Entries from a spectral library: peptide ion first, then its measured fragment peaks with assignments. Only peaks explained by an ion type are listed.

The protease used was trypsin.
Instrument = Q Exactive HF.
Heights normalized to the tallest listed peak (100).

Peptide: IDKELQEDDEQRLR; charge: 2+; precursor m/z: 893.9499
MZ=175.119|INT=100 = y1
MZ=701.398|INT=75 = y5
MZ=779.894|INT=67 = y12^2
MZ=486.255|INT=67 = b4
MZ=244.129|INT=52 = internal DK
MZ=468.244|INT=46 = b4-H2O
MZ=816.433|INT=41 = y6
MZ=885.436|INT=38 = prec-NH3^2
MZ=288.204|INT=35 = y2
MZ=572.363|INT=33 = y4
MZ=799.408|INT=32 = y6-NH3
MZ=971.467|INT=31 = b8
MZ=599.338|INT=30 = b5
MZ=357.215|INT=28 = b3
MZ=914.441|INT=22 = y7-NH3
Chance of being right: 0.99

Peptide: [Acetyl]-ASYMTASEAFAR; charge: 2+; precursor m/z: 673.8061
MZ=136.076|INT=100 = Imm-Y
MZ=852.426|INT=21 = y8
MZ=680.333|INT=16 = y6
MZ=983.465|INT=13 = y9
MZ=346.139|INT=11 = b3-H2O
MZ=464.260|INT=11 = y4
MZ=175.119|INT=10 = y1
MZ=201.087|INT=9 = b2
MZ=751.378|INT=9 = y7
MZ=364.151|INT=8 = b3
MZ=120.081|INT=8 = Imm-F
MZ=336.155|INT=7 = a3
MZ=246.155|INT=7 = y2
MZ=217.082|INT=6 = internal SE
Chance of being right: 0.99

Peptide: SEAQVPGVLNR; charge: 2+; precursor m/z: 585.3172
MZ=655.388|INT=100 = y6
MZ=217.082|INT=46 = b2
MZ=175.120|INT=25 = y1
MZ=200.103|INT=23 = internal AQ
MZ=189.086|INT=21 = a2
MZ=254.149|INT=15 = internal VPG
MZ=754.458|INT=13 = y7
MZ=155.081|INT=13 = internal PG
MZ=288.120|INT=13 = b3
MZ=558.335|INT=7 = y5
MZ=416.175|INT=6 = b4
MZ=652.302|INT=6 = b7-NH3
MZ=638.363|INT=5 = y6-NH3
MZ=270.109|INT=5 = b3-H2O
MZ=402.242|INT=4 = y3
MZ=158.093|INT=4 = y1-NH3
Chance of being right: 0.99

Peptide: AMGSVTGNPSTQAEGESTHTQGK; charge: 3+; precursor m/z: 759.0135
MZ=175.090|INT=100 = a2
MZ=129.102|INT=98 = y1-H2O
MZ=203.084|INT=65 = b2
MZ=944.449|INT=47 = y9
MZ=433.241|INT=43 = y4
MZ=1073.476|INT=42 = y10
MZ=1144.515|INT=35 = y11
MZ=329.128|INT=32 = b4-H2O
MZ=370.172|INT=27 = internal TGNP
MZ=273.119|INT=26 = internal TGN
MZ=740.382|INT=26 = y7-H2O
MZ=570.297|INT=26 = y5
MZ=1557.717|INT=23 = y15
MZ=414.196|INT=21 = internal PSTQ
MZ=332.191|INT=20 = y3
MZ=315.164|INT=19 = y3-NH3
MZ=204.134|INT=17 = y2
MZ=327.165|INT=16 = y6-H2O^2
MZ=260.104|INT=15 = b3
MZ=887.416|INT=15 = y8
MZ=779.353|INT=14 = y15^2
MZ=926.438|INT=13 = y9-H2O
MZ=1460.630|INT=13 = y14
MZ=345.178|INT=12 = internal GSVT
MZ=687.308|INT=12 = y13^2
MZ=671.352|INT=11 = y6
MZ=1373.603|INT=11 = y13
MZ=428.191|INT=11 = b5-H2O
MZ=347.136|INT=10 = b4
MZ=797.351|INT=10 = b9-H2O
Chance of being right: 0.99

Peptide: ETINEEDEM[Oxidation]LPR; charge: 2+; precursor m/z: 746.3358
MZ=272.171|INT=100 = y2
MZ=203.102|INT=61 = a2
MZ=1084.495|INT=57 = y9-CH4SO
MZ=213.087|INT=55 = b2-H2O
MZ=231.097|INT=49 = b2
MZ=175.119|INT=39 = y1
MZ=712.363|INT=37 = y6-CH4SO
MZ=597.334|INT=33 = y5-CH4SO
MZ=841.408|INT=32 = y7-CH4SO
MZ=905.397|INT=30 = y7
MZ=776.357|INT=29 = y6
MZ=255.145|INT=25 = y2-NH3
MZ=385.255|INT=21 = y3
MZ=326.170|INT=20 = b3-H2O
MZ=1034.445|INT=19 = y8
MZ=970.452|INT=19 = y8-CH4SO
MZ=661.337|INT=17 = y5
MZ=532.288|INT=15 = y4
MZ=440.210|INT=11 = b4-H2O
Chance of being right: 0.99